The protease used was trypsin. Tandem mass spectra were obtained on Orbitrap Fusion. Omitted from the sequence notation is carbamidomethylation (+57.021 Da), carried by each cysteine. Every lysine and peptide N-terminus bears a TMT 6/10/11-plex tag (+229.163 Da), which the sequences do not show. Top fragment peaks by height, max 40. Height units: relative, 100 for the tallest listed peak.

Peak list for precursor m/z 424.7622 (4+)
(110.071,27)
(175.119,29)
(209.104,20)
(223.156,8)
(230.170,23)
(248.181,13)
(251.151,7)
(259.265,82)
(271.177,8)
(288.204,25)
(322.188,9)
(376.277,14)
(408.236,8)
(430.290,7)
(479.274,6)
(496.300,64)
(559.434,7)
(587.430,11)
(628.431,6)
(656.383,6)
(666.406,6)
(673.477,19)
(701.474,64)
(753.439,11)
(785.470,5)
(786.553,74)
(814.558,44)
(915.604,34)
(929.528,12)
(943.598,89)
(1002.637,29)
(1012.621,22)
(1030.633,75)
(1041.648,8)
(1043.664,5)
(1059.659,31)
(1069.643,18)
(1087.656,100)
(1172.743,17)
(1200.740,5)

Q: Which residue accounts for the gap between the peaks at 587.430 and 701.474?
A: Spacing 114.044 -> asparagine (N), residue mass 114.043.

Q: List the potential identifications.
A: KNIESGIAHIR
Estimated probability: 0.99

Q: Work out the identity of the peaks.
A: y1 = 175.119, y2 = 288.204, y4 = 496.300, y6 = 666.406, y7 = 753.439, b1 = 587.430, b2 = 701.474, b3 = 814.558, b4 = 943.598, b5 = 1030.633, b6 = 1087.656, b7 = 1200.740, y2-NH3 = 271.177, y3-NH3 = 408.236, y4-NH3 = 479.274, b5-H2O = 1012.621, b6-H2O = 1069.643, a1 = 559.434, a2 = 673.477, a4 = 915.604, a5 = 1002.637, a6 = 1059.659, a7 = 1172.743, int(AH) = 209.104, int(HI-CO) = 223.156, int(HI) = 251.151, int(IAH) = 322.188, H immonium = 110.071, cleaved tag = 230.170